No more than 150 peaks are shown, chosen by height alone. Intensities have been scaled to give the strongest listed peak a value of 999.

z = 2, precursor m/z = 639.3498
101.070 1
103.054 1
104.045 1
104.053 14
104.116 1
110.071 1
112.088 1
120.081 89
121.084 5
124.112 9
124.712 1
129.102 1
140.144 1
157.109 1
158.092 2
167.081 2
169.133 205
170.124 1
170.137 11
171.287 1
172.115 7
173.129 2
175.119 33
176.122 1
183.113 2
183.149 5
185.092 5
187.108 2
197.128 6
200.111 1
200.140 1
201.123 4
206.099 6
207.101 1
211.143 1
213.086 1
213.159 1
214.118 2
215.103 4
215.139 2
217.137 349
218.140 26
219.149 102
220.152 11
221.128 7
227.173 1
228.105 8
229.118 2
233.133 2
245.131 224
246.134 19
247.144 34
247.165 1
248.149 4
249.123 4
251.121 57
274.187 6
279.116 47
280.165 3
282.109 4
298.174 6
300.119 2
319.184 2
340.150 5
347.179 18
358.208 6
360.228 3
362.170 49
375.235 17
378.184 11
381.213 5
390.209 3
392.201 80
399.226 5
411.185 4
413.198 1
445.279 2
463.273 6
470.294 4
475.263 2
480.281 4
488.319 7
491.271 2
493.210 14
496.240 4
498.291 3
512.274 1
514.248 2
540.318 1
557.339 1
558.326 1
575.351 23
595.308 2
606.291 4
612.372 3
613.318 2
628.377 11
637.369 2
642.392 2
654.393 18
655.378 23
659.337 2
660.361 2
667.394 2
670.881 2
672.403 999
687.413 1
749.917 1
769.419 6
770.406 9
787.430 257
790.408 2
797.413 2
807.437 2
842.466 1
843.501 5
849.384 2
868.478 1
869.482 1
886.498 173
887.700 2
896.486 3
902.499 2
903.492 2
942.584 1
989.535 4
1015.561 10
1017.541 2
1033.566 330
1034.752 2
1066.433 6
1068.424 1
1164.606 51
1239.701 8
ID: IMFVDPSLTVR
Conf.: 99%
PTMs: none
Calculated mass: 1276.6849 Da
Mass error: +0.1 ppm
Peak labels:
mz,ion
104.053,immonium M
112.088,immonium R-NH3
120.081,immonium F
121.084,immonium F M+1
157.109,y1-H2O
158.092,y1-NH3
167.081,int. PS-H2O
173.129,int. SL-CO
175.119,y1
176.122,y1 M+1
183.113,int. SL-H2O
185.092,int. PS
187.108,int. VD-CO
197.128,int. LT-H2O
201.123,int. SL
213.086,int. DP
215.103,int. VD
215.139,int. LT
217.137,a2
218.140,a2 M+1
219.149,int. FV-CO
220.152,int. FV-CO M+1
245.131,b2
246.134,b2 M+1
247.144,int. FV
248.149,int. FV M+1
251.121,int. MF-CO
274.187,y2
279.116,int. MF
280.165,int. PSL-H2O
282.109,int. DPS-H2O
298.174,int. PSL
300.119,int. DPS
358.208,y3-NH3
362.170,int. FVD
375.235,y3
378.184,int. MFV
392.201,b3
399.226,int. PSLT
463.273,a4
488.319,y4
491.271,b4
493.210,int. MFVD
498.291,int. PSLTV
557.339,y5-H2O
558.326,y5-NH3
575.351,y5
606.291,b5
654.393,y6-H2O
655.378,y6-NH3
672.403,y6
769.419,y7-H2O
770.406,y7-NH3
787.430,y7
886.498,y8
1015.561,y9-H2O
1033.566,y9
1164.606,y10

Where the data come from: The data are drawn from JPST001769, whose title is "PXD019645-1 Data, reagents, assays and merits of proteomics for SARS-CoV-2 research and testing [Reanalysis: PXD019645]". Enzyme used for proteolysis: trypsin. MS used: Orbitrap Fusion Lumos.